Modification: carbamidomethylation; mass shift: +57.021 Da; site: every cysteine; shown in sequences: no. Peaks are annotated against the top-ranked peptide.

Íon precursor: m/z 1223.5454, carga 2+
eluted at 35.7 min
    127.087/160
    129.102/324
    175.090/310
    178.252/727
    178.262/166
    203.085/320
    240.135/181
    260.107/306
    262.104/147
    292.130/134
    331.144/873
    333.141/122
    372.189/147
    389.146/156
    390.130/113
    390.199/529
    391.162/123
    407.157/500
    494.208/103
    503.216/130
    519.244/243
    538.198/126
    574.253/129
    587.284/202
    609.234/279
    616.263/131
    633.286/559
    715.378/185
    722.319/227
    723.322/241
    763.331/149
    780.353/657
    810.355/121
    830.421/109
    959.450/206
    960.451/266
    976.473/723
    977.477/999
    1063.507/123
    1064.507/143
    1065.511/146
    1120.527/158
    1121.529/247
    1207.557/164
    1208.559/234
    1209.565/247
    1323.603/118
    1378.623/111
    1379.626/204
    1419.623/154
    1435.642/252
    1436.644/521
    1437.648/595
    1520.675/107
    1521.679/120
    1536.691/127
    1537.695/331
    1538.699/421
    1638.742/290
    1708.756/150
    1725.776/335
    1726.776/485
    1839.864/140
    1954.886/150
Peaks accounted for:
262.104,y2+
390.199,y3+
519.244,y4+
633.286,y5+
780.353,y6+
976.473,y8+
1063.507,y9+
1120.527,y10+
1207.557,y11+
1378.623,y13+
1435.642,y14+
1536.691,y15+
203.085,b2+
331.144,b3+
494.208,b4+
609.234,b5+
722.319,b6+
372.189,y3-H2O+
616.263,y5-NH3+
763.331,y6-NH3+
959.450,y8-NH3+
175.090,a2+
391.162,internal FNE
407.157,internal QYD
538.198,internal MQYD
587.284,internal PVFNE
715.378,internal PVFNEK
1064.507,y9+ 13C
1065.511,y9+ 13C2
1208.559,y11+ 13C
1209.565,y11+ 13C2
Possible identities: {"AMQYDLSTTGGNSGSPVFNEKNE": "99%"}
Modified residues: none | Chemical formula: C102H156N28O40S | Monoisotopic mass: 2445.0754 Da | Precursor mass error: +0.3 ppm | Explained intensity: 49% | From protein: Glutamyl endopeptidase (sspA, P0C1U8) | Taxon: Staphylococcus aureus | Neutral mass: 2445.076 Da | Residues the ladder does not order: A1-M2, S7-T8, G11-N12, P16-V17, N22-E23

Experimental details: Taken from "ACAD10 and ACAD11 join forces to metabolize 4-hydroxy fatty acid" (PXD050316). organism=Homo sapiens. The study examines how ACAD10 and ACAD11 metabolize 4-hydroxy fatty acids and how ACAD10 is internally cleaved during maturation. This dataset contains proteomic analysis of HA-tagged ACAD10 pulled down from HepG2 cells, used to map the internal cleavage site of ACAD10 by searching with trypsin or GluC (semi-specific) digestion settings. Sample details: material: cell lysate affinity pull-down; extract: anti-HA pull-down. Protease: Glu-C. Fragmentation was carried out by HCD, with Orbitrap Fusion Lumos as the instrument.